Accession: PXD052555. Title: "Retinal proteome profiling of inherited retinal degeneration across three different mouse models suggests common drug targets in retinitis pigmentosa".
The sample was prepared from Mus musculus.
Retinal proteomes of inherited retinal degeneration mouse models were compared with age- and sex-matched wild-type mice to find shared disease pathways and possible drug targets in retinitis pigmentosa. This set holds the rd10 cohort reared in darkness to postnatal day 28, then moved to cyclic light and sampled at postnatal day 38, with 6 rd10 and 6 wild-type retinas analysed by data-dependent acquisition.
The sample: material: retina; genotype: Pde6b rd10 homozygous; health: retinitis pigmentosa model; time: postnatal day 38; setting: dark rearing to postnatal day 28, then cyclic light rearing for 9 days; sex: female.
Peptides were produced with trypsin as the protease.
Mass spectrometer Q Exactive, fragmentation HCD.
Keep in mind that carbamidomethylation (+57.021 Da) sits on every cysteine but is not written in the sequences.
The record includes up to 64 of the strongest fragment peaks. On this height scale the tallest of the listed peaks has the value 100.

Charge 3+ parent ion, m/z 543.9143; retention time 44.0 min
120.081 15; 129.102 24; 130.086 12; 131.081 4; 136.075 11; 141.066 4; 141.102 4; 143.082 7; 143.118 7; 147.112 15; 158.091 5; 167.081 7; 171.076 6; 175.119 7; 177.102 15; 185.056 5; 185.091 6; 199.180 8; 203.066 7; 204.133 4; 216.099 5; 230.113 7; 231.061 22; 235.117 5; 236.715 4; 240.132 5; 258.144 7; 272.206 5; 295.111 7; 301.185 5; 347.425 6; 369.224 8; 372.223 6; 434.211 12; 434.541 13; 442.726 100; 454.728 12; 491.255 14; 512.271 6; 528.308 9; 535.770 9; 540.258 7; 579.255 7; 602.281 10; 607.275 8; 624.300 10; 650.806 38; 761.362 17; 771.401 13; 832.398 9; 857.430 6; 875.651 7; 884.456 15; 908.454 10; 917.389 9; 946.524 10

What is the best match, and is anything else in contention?
DDVPSFHAHGYQEK, probability 0.99

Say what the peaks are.
y1 (147.112); y5 (624.300); y6 (761.362); y7 (832.398); y10(2+) (602.281); y11(2+) (650.806); b2 (231.061); y1-18 (129.102); y1-17 (130.086); y2-18 (258.144); y5-17 (607.275); a2 (203.066); PSFHA internal (540.258); immonium F (120.081); immonium Y (136.075)